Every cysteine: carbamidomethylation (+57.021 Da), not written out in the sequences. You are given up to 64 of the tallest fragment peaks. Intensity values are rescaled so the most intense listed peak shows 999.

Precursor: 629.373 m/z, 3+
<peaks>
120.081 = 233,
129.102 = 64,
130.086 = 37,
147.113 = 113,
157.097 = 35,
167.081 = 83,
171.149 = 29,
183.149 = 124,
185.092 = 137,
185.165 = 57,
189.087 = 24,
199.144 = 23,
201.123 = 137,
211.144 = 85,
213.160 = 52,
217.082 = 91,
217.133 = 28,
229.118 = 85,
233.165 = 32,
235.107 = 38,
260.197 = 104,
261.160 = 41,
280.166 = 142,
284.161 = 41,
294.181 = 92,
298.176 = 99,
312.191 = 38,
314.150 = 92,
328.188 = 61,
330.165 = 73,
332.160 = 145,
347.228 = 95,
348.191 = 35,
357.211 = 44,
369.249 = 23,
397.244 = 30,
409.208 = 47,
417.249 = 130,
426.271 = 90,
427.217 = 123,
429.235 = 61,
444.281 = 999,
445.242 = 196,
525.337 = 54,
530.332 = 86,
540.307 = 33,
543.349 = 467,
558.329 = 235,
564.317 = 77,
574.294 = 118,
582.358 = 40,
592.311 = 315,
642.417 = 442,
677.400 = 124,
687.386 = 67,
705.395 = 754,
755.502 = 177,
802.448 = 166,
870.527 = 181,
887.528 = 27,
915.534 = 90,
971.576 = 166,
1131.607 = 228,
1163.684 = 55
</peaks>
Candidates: {"IPSFIFPLTDLVVPSIK": "98%"}
Modifications: none
Chemical formula: C93H148N18O23
Calculated monoisotopic mass: 1885.0965 Da
Share of listed intensity explained: 95%
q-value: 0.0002
From protein: Apolipoprotein Bb, tandem duplicate 1 isoform X1 (apobb.1, A0A8M2B7H0)
Location: 2429-2445
Precursor neutral mass: 1885.097 Da
Order not shown by the fragments: I1-P2
Fragment matches:
| m/z | ion |
|---|---|
| 120.081 | immonium F |
| 129.102 | y(1)-18 |
| 130.086 | y(1)-17 |
| 147.113 | y(1) |
| 157.097 | PS-28 internal |
| 167.081 | PS-18 internal |
| 171.149 | VV-28 internal |
| 183.149 | a(2) |
| 185.092 | PS internal |
| 185.165 | LV-28 internal |
| 189.087 | TD-28 internal |
| 199.144 | VV internal |
| 201.123 | SI internal |
| 211.144 | b(2) |
| 213.160 | LV internal |
| 217.082 | TD internal |
| 229.118 | DL internal |
| 233.165 | FI-28 internal |
| 235.107 | SF internal |
| 260.197 | y(2) |
| 261.160 | FI internal |
| 280.166 | b(3)-18 |
| 284.161 | VPS internal |
| 294.181 | PLT-18 internal |
| 298.176 | b(3) |
| 312.191 | PLT internal |
| 314.150 | PSF-18 internal |
| 328.188 | DLV internal |
| 330.165 | LTD internal |
| 332.160 | PSF internal |
| 347.228 | y(3) |
| 348.191 | SFI internal |
| 369.249 | y(7)-18(2+) |
| 397.244 | VPSI internal |
| 417.249 | a(4) |
| 426.271 | y(4)-18 |
| 427.217 | PLTD internal |
| 429.235 | TDLV internal |
| 444.281 | y(4) |
| 445.242 | b(4) |
| 525.337 | y(5)-18 |
| 530.332 | a(5) |
| 543.349 | y(5) |
| 558.329 | b(5) |
| 582.358 | y(11)-18(2+) |
| 592.311 | PSFIF internal |
| 642.417 | y(6) |
| 677.400 | a(6) |
| 687.386 | b(6)-18 |
| 705.395 | b(6) |
| 755.502 | y(7) |
| 802.448 | b(7) |
| 870.527 | y(8) |
| 915.534 | b(8) |
| 971.576 | y(9) |
| 1131.607 | b(10) |

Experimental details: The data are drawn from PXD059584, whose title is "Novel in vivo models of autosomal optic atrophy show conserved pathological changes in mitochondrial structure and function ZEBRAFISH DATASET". Species: Danio rerio. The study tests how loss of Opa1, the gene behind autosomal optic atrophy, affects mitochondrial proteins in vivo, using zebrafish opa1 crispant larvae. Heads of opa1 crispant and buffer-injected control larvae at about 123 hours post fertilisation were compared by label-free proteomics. Proteolytic enzyme: trypsin. Spectrometer: Q Exactive. Where isotope peaks gave a fragment's charge, it was converted to its singly charged m/z.